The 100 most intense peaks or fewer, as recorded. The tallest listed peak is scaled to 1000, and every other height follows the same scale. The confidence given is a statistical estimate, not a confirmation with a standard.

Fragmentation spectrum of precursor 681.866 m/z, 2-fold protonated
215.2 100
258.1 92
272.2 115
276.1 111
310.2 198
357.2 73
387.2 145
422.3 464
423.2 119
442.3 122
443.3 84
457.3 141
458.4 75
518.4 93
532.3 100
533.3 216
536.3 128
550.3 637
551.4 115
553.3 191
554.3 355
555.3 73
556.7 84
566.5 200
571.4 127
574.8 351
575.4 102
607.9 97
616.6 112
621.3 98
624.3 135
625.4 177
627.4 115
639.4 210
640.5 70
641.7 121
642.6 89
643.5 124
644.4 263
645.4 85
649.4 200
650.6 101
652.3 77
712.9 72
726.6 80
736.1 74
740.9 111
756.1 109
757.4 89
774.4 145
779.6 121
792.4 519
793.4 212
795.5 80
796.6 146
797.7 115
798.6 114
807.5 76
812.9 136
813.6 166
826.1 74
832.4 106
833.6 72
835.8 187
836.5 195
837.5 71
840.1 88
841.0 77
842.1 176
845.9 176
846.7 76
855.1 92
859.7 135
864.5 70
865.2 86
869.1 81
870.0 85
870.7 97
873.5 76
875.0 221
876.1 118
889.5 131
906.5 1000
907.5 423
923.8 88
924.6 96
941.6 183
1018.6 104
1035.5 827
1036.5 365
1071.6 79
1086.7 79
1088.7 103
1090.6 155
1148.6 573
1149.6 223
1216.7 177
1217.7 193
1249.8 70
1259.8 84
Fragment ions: 215.2: b2, 310.2: b3-H2O, 422.3: y3, 423.2: y3 13C, 457.3: b4, 518.4: y8²⁺, 532.3: y4-H2O, 533.3: y4-NH3, 550.3: y4, 551.4: y4 13C, 553.3: b5-H2O, 554.3: b5-NH3, 555.3: b5-NH3 13C, 571.4: b5, 574.8: y9²⁺, 625.4: y10²⁺, 774.4: y6-H2O, 792.4: y6, 793.4: y6 13C, 906.5: y7, 907.5: y7 13C, 941.6: b8, 1035.5: y8, 1036.5: y8 13C, 1071.6: b9-NH3, 1088.7: b9, 1148.6: y9, 1149.6: y9 13C, 1216.7: b10, 1249.8: y10
Best hit: ITIENLEQFQK - 99%
Calculated monoisotopic mass: 1361.7191 Da; Cleavages seen: 9 of 10; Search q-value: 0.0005; Neutral mass: 1361.717 Da

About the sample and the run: Species in the dataset: Mesomycoplasma hyopneumoniae 232 and Mycoplasma feriruminatoris. Whole-proteome label-free shotgun comparison of a slow-growing mycoplasma (M. hyopneumoniae) and a fast-growing one (M. feriruminatoris) to study proteome features linked to growth rate. Cells of each species were grown in their own medium, lysed with urea or SDS buffer, with two biological replicates per condition and species. Sample conditions: strain: 232; material: cells; medium: Hayflick medium without glucose with 0.5% sodium pyruvate; time: 48 h growth. Proteolysis was carried out with trypsin. Spectra from LTQ Orbitrap Velos, fragmentation method CID. Fragments were measured at unit resolution, so match them within 0.5 m/z.